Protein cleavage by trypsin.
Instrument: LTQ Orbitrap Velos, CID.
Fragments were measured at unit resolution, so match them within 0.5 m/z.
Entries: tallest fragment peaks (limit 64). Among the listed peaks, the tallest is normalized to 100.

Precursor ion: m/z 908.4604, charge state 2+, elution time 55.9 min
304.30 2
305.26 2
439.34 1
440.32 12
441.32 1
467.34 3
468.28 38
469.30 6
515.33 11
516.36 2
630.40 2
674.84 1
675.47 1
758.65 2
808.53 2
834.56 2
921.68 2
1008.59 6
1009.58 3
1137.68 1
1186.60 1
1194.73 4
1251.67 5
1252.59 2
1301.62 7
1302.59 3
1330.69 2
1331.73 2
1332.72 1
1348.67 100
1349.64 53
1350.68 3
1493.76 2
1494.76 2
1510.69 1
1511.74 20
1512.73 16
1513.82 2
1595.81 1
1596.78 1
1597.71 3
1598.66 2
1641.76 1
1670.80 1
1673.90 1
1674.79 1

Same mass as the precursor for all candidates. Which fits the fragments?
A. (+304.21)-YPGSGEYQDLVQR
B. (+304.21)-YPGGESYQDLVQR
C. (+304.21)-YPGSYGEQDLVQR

B; (+304.21)-YPGGESYQDLVQR. Number of matched b and y ions: 13 for A, 16 for B and 12 for C.

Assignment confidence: 0.99
Peak annotations:
440.32 a1
468.28 b1
469.30 b1 M+1
515.33 y4
516.36 y4 M+1
630.40 y5
808.53 b5
1008.59 y8
1009.58 y8 M+1
1186.60 b8
1194.73 y10
1251.67 y11
1252.59 y11 M+1
1301.62 b9
1302.59 b9 M+1
1330.69 y12-H2O
1331.73 y12-NH3
1332.72 y12-NH3 M+1
1348.67 y12
1349.64 y12 M+1
1513.82 b11